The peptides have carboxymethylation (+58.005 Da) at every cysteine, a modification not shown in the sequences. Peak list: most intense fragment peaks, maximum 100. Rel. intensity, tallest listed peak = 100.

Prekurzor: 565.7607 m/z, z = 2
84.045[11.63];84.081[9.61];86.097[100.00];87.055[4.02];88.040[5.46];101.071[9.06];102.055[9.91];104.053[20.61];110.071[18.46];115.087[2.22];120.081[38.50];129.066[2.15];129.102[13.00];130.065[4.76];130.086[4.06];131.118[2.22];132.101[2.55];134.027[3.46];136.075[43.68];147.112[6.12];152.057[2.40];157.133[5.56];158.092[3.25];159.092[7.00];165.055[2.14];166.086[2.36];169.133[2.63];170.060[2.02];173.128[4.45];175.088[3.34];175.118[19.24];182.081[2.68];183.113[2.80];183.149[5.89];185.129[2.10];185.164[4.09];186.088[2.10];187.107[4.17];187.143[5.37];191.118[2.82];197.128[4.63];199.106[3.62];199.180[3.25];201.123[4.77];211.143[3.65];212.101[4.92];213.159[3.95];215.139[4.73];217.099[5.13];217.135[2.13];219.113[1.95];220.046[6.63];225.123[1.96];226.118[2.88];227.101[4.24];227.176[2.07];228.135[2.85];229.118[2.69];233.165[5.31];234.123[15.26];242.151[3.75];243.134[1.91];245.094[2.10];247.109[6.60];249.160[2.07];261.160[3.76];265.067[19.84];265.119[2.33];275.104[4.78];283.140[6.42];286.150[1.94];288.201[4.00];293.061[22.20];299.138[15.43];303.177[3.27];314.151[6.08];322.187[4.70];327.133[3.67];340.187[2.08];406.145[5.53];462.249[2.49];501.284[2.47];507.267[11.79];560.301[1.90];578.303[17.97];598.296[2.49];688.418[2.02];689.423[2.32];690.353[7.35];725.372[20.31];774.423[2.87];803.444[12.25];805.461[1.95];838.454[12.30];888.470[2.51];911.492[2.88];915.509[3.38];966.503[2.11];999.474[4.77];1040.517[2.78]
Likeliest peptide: MCLFAGFQR 0.99
Molecular formula: C50H75N13O13S2; Share of listed intensity explained: 48%; Cleavages seen: 7 of 8; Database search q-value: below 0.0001; Neutral mass: 1129.507 Da; Residues the ladder does not order: G6-F7
Fragment assignments: 84.05 -> immonium Q-NH3 | 86.10 -> immonium L/I | 101.07 -> immonium Q | 104.05 -> immonium M | 120.08 -> immonium F | 129.07 -> int(AG) | 158.09 -> y1-NH3 | 175.12 -> y1 | 191.12 -> int(FA-CO) | 219.11 -> int(FA) | 233.17 -> int(LF-CO) | 247.11 -> int(CL-CO) | 261.16 -> int(LF) | 265.07 -> a2 | 275.10 -> int(CL) | 286.15 -> y2-NH3 | 293.06 -> b2 | 303.18 -> y2 | 406.15 -> b3 | 507.27 -> y4 | 578.30 -> y5 | 725.37 -> y6 | 838.45 -> y7 | 999.47 -> y8

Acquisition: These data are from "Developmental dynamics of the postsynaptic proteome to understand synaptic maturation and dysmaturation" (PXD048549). The study's record names Callithrix jacchus and Mus musculus. Sample details: health: normal; time: adult; extract: postsynaptic density fraction. Proteins were proteolysed with trypsin. These are HCD spectra acquired on Q Exactive HF-X.